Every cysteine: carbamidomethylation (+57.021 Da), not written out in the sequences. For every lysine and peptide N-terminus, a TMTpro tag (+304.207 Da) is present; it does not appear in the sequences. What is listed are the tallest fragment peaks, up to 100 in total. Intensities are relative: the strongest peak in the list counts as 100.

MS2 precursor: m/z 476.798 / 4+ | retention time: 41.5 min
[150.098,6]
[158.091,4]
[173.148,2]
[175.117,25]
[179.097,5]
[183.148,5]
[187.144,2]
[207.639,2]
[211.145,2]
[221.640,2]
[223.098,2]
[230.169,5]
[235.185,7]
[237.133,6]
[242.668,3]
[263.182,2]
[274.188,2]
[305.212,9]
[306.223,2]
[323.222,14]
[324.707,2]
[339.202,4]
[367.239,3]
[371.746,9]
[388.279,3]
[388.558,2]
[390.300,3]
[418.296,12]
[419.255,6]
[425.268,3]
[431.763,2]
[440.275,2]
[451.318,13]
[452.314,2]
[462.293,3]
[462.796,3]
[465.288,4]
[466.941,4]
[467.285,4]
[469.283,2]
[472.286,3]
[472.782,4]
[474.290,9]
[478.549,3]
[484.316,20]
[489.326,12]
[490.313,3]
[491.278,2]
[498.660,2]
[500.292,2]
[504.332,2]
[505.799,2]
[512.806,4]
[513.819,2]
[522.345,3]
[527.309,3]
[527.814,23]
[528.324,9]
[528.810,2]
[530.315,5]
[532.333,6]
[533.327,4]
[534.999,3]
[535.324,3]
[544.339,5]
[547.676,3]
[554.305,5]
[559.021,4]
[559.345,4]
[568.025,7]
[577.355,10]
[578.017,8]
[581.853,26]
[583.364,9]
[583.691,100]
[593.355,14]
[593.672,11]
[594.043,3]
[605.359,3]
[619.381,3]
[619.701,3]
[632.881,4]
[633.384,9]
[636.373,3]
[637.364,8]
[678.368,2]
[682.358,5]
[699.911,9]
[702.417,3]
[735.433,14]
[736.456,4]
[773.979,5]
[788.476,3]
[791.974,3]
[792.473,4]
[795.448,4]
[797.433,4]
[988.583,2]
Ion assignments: 158.091: y1-NH3+, 175.117: y1+, 242.668: y4++, 274.188: y2+, 305.212: tag ion, 371.746: b4++, 390.300: a1+, 418.296: b1+, 440.275: y12+++, 474.290: b11+++, 484.316: y4+, 489.326: b2+, 490.313: b7-H2O++, 527.814: b8++, 533.327: y10++, 544.339: b13+++, 577.355: b14+++, 581.853: y11++, 632.881: b10++, 699.911: y13-NH3++, 702.417: b11-NH3++, 735.433: y14-NH3++
Leading candidate: IAPRPASGPIRPIVR, secure
PTMs: only the fixed ones; Explained intensity: 34%; Protein: Large ribosomal subunit protein eL13 (RPL13, P26373); Location: 46-60; Species: Homo sapiens; Precursor neutral mass: 1903.163 Da

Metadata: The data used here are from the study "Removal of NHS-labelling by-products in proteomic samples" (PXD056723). The study covers Homo sapiens and Bos taurus. Experimental condition: strain: Expi293; material: cell line tryptic peptides; treatment: Tris quench. Digest: trypsin. The mass spectrometer used was Orbitrap Ascend, with HCD as the fragmentation method.